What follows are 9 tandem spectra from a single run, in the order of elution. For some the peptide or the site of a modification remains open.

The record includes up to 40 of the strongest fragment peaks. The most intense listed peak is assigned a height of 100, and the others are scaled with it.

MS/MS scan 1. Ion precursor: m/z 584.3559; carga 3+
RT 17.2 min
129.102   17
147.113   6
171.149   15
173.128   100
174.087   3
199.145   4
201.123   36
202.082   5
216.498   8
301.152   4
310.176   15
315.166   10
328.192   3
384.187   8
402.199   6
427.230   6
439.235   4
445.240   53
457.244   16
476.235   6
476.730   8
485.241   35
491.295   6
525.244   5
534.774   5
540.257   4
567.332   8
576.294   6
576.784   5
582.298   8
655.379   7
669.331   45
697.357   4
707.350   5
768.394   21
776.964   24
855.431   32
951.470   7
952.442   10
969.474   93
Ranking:
* VVSTKRPVTKPPAKDK (uncertain, 60%)
Interpreted peaks:
129.102   17 (y1-H2O)
147.113   6 (y1)
171.149   15 (a2)
173.128   100 (none)
174.087   3 (none)
199.145   4 (b2)
201.123   36 (none)
202.082   5 (none)
216.498   8 (none)
301.152   4 (none)
310.176   15 (none)
315.166   10 (none)
328.192   3 (y6 2+)
384.187   8 (none)
402.199   6 (none)
427.230   6 (none)
439.235   4 (none)
445.240   53 (none)
457.244   16 (none)
476.235   6 (none)
476.730   8 (none)
485.241   35 (none)
491.295   6 (none)
525.244   5 (none)
534.774   5 (none)
540.257   4 (none)
567.332   8 (none)
576.294   6 (none)
576.784   5 (none)
582.298   8 (none)
655.379   7 (y6)
669.331   45 (none)
697.357   4 (none)
707.350   5 (none)
768.394   21 (none)
776.964   24 (y14 2+)
855.431   32 (none)
951.470   7 (none)
952.442   10 (none)
969.474   93 (none)
Another precursor seems to contribute: TVNSVSHPGSGK (2+), giving 201.12 (b2); 315.17 (b3); 402.20 (b4); 445.24 (y5); 582.30 (y6); 669.33 (y7); 855.43 (y9); 969.47 (y10)

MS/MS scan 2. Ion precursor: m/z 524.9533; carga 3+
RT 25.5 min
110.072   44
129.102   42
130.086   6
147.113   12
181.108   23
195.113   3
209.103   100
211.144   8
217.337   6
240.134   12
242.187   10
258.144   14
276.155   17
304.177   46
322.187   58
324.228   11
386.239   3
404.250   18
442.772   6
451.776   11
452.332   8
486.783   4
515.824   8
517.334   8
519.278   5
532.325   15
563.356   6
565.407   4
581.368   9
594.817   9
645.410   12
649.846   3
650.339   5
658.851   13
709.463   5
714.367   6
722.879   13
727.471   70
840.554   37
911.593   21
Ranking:
* KQQSEISAAVERAR (probable, 90%)
Interpreted peaks:
110.072   44 (none)
129.102   42 (none)
130.086   6 (none)
147.113   12 (none)
181.108   23 (none)
195.113   3 (none)
209.103   100 (none)
211.144   8 (none)
217.337   6 (none)
240.134   12 (b2-NH3)
242.187   10 (none)
258.144   14 (none)
276.155   17 (none)
304.177   46 (none)
322.187   58 (none)
324.228   11 (none)
386.239   3 (none)
404.250   18 (none)
442.772   6 (none)
451.776   11 (none)
452.332   8 (none)
486.783   4 (y9 2+)
515.824   8 (none)
517.334   8 (none)
519.278   5 (p-NH3 3+)
532.325   15 (none)
563.356   6 (none)
565.407   4 (none)
581.368   9 (none)
594.817   9 (y11 2+)
645.410   12 (none)
649.846   3 (y12-H2O 2+)
650.339   5 (y12-NH3 2+)
658.851   13 (y12 2+)
709.463   5 (none)
714.367   6 (none)
722.879   13 (y13 2+)
727.471   70 (none)
840.554   37 (none)
911.593   21 (none)
Another precursor seems to contribute: HAIPIIKEK (2+), giving 147.11 (y1); 209.10 (b2); 276.16 (y2); 322.19 (b3); 404.25 (y3); 517.33 (y4); 532.33 (b5); 645.41 (b6); 727.47 (y6); 840.55 (y7); 911.59 (y8)

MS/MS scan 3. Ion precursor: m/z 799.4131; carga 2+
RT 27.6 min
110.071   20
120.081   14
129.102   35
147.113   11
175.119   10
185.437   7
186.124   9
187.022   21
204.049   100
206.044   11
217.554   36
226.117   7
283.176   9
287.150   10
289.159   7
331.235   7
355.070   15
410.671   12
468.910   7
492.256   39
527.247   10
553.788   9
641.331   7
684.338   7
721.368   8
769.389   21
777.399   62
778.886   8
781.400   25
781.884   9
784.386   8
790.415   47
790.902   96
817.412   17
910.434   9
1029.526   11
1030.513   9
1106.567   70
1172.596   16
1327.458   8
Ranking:
* TSFRPVEVAGQHGGR (probable, 90%)
Interpreted peaks:
110.071   20 (imm. H)
120.081   14 (imm. F)
129.102   35 (none)
147.113   11 (none)
175.119   10 (y1)
185.437   7 (none)
186.124   9 (none)
187.022   21 (none)
204.049   100 (none)
206.044   11 (none)
217.554   36 (none)
226.117   7 (none)
283.176   9 (none)
287.150   10 (none)
289.159   7 (y3)
331.235   7 (none)
355.070   15 (none)
410.671   12 (none)
468.910   7 (none)
492.256   39 (b4)
527.247   10 (none)
553.788   9 (y11 2+)
641.331   7 (none)
684.338   7 (none)
721.368   8 (none)
769.389   21 (none)
777.399   62 (none)
778.886   8 (none)
781.400   25 (y8)
781.884   9 (none)
784.386   8 (none)
790.415   47 (p-H2O 2+)
790.902   96 (p-NH3 2+)
817.412   17 (b7)
910.434   9 (y9)
1029.526   11 (none)
1030.513   9 (none)
1106.567   70 (y11)
1172.596   16 (b11)
1327.458   8 (none)

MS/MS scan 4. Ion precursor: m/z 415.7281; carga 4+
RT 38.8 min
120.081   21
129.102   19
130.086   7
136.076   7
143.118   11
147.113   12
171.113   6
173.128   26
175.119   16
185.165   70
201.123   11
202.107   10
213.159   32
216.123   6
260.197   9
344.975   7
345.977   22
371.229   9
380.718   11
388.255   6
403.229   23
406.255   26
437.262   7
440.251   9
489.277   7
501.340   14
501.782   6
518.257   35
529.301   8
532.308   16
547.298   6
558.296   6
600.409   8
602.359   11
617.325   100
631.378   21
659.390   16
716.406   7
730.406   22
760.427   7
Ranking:
* KELSAEELSQRLEK (probable, 90%)
Interpreted peaks:
120.081   21 (none)
129.102   19 (y1-H2O)
130.086   7 (y1-NH3)
136.076   7 (none)
143.118   11 (none)
147.113   12 (y1)
171.113   6 (none)
173.128   26 (none)
175.119   16 (none)
185.165   70 (none)
201.123   11 (none)
202.107   10 (none)
213.159   32 (none)
216.123   6 (none)
260.197   9 (none)
344.975   7 (none)
345.977   22 (none)
371.229   9 (b3)
380.718   11 (y6 2+)
388.255   6 (none)
403.229   23 (none)
406.255   26 (none)
437.262   7 (y7 2+)
440.251   9 (b4-H2O)
489.277   7 (none)
501.340   14 (none)
501.782   6 (y8 2+)
518.257   35 (none)
529.301   8 (b5)
532.308   16 (none)
547.298   6 (none)
558.296   6 (none)
600.409   8 (none)
602.359   11 (none)
617.325   100 (none)
631.378   21 (none)
659.390   16 (none)
716.406   7 (none)
730.406   22 (none)
760.427   7 (y6)

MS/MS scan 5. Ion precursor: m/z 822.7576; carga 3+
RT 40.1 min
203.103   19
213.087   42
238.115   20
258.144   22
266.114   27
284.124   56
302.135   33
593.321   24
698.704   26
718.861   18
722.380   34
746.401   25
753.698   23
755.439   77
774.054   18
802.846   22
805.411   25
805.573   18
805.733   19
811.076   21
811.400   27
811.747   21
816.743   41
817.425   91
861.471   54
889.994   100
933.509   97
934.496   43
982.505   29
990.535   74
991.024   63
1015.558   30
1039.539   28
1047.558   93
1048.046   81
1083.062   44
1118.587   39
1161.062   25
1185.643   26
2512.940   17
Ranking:
* ETAANNSGPDPVKAVETRPSGLQK (probable, 90%)
Interpreted peaks:
203.103   19 (a2)
213.087   42 (b2-H2O)
238.115   20 (none)
258.144   22 (y2-NH3)
266.114   27 (none)
284.124   56 (b3-H2O)
302.135   33 (b3)
593.321   24 (none)
698.704   26 (none)
718.861   18 (none)
722.380   34 (y21 3+)
746.401   25 (none)
753.698   23 (none)
755.439   77 (y14 2+)
774.054   18 (none)
802.846   22 (none)
805.411   25 (none)
805.573   18 (none)
805.733   19 (none)
811.076   21 (none)
811.400   27 (none)
811.747   21 (none)
816.743   41 (p-H2O 3+)
817.425   91 (none)
861.471   54 (y16 2+)
889.994   100 (y17 2+)
933.509   97 (y18 2+)
934.496   43 (none)
982.505   29 (none)
990.535   74 (y19 2+)
991.024   63 (none)
1015.558   30 (y9)
1039.539   28 (none)
1047.558   93 (y20 2+)
1048.046   81 (none)
1083.062   44 (y21 2+)
1118.587   39 (y22 2+)
1161.062   25 (none)
1185.643   26 (y11)
2512.940   17 (none)

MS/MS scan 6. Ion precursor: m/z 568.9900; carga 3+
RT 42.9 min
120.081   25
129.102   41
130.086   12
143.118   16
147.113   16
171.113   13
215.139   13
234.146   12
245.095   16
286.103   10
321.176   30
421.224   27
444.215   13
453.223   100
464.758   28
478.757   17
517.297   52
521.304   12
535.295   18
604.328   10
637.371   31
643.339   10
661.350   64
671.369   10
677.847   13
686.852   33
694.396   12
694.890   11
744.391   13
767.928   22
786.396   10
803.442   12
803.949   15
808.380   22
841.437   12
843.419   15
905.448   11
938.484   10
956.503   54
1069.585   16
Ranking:
* VAFNPEQRPLHGVLK (probable, 90%)
Interpreted peaks:
120.081   25 (imm. F)
129.102   41 (y1-H2O)
130.086   12 (y1-NH3)
143.118   16 (a2)
147.113   16 (y1)
171.113   13 (b2)
215.139   13 (none)
234.146   12 (none)
245.095   16 (none)
286.103   10 (none)
321.176   30 (none)
421.224   27 (none)
444.215   13 (none)
453.223   100 (none)
464.758   28 (none)
478.757   17 (none)
517.297   52 (none)
521.304   12 (none)
535.295   18 (none)
604.328   10 (none)
637.371   31 (y11 2+)
643.339   10 (none)
661.350   64 (none)
671.369   10 (none)
677.847   13 (none)
686.852   33 (none)
694.396   12 (y12 2+)
694.890   11 (none)
744.391   13 (none)
767.928   22 (y13 2+)
786.396   10 (none)
803.442   12 (y14 2+)
803.949   15 (y14 2+ 13C)
808.380   22 (none)
841.437   12 (none)
843.419   15 (none)
905.448   11 (none)
938.484   10 (none)
956.503   54 (none)
1069.585   16 (none)

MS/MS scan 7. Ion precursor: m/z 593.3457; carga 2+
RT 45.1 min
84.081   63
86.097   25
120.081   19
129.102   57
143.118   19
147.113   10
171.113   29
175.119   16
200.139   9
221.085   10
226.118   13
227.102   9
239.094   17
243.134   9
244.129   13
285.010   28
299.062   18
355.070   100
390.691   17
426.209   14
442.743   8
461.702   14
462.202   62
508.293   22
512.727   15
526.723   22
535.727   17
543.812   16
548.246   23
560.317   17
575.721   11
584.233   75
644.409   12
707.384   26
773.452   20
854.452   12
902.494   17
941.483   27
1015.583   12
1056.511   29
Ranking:
* VALEEVERLK (secure, 99%)
Interpreted peaks:
84.081   63 (imm. K-NH3)
86.097   25 (imm. L/I)
120.081   19 (none)
129.102   57 (y1-H2O)
143.118   19 (a2)
147.113   10 (y1)
171.113   29 (b2)
175.119   16 (none)
200.139   9 (none)
221.085   10 (none)
226.118   13 (none)
227.102   9 (none)
239.094   17 (none)
243.134   9 (none)
244.129   13 (none)
285.010   28 (none)
299.062   18 (none)
355.070   100 (none)
390.691   17 (none)
426.209   14 (none)
442.743   8 (y7-H2O 2+)
461.702   14 (none)
462.202   62 (none)
508.293   22 (y8 2+)
512.727   15 (none)
526.723   22 (none)
535.727   17 (none)
543.812   16 (y9 2+)
548.246   23 (none)
560.317   17 (none)
575.721   11 (none)
584.233   75 (none)
644.409   12 (y5)
707.384   26 (none)
773.452   20 (y6)
854.452   12 (none)
902.494   17 (y7)
941.483   27 (none)
1015.583   12 (y8)
1056.511   29 (none)
Another precursor seems to contribute: KDSFFSNIAR (2+), giving 175.12 (y1); 244.13 (b2); 560.32 (y5); 707.38 (y6); 854.45 (y7); 941.48 (y8); 1056.51 (y9)

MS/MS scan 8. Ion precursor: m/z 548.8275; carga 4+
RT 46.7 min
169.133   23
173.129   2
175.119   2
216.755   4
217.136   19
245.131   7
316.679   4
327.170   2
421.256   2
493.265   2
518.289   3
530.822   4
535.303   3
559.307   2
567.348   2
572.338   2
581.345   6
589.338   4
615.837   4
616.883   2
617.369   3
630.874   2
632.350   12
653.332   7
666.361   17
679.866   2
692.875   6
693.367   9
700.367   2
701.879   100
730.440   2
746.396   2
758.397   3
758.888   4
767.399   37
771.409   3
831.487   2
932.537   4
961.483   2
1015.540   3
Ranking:
* RPPVLRAGVNTVTTLVENKK (probable, 90%)
Interpreted peaks:
169.133   23 (none)
173.129   2 (none)
175.119   2 (none)
216.755   4 (none)
217.136   19 (none)
245.131   7 (none)
316.679   4 (none)
327.170   2 (none)
421.256   2 (none)
493.265   2 (none)
518.289   3 (y4)
530.822   4 (b10 2+)
535.303   3 (none)
559.307   2 (none)
567.348   2 (none)
572.338   2 (b11-H2O 2+)
581.345   6 (b11 2+)
589.338   4 (none)
615.837   4 (none)
616.883   2 (none)
617.369   3 (y5)
630.874   2 (b12 2+)
632.350   12 (none)
653.332   7 (none)
666.361   17 (none)
679.866   2 (none)
692.875   6 (none)
693.367   9 (none)
700.367   2 (none)
701.879   100 (none)
730.440   2 (y6)
746.396   2 (none)
758.397   3 (none)
758.888   4 (none)
767.399   37 (none)
771.409   3 (none)
831.487   2 (y7)
932.537   4 (y8)
961.483   2 (none)
1015.540   3 (none)

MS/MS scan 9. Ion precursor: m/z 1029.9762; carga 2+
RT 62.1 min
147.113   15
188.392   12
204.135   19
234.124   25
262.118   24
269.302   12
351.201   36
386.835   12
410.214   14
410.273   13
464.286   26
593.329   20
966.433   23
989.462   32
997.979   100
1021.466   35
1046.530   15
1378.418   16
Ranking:
* NFGEDM(ox)DDERLKELFGK (probable, 90%)
Interpreted peaks:
147.113   15 (y1)
188.392   12 (none)
204.135   19 (y2)
234.124   25 (a2)
262.118   24 (b2)
269.302   12 (none)
351.201   36 (y3)
386.835   12 (none)
410.214   14 (none)
410.273   13 (none)
464.286   26 (y4)
593.329   20 (y5)
966.433   23 (none)
989.462   32 (none)
997.979   100 (p-CH4SO 2+)
1021.466   35 (p-NH3 2+)
1046.530   15 (none)
1378.418   16 (none)

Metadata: The biological source of the sample is Mus musculus. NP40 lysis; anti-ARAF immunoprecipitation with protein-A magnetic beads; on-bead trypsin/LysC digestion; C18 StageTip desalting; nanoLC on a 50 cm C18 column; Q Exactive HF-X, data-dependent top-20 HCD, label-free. Experimental condition: strain: NRAS-mutated mouse melanoma cells; material: cultured melanoma cells; medium: HAM F-12 with 10% fetal bovine serum; extract: anti-ARAF immunoprecipitation, on-bead tryptic digest. Digestion protease: trypsin. The fragmentation method was HCD, and the measurements were made on Q Exactive HF-X.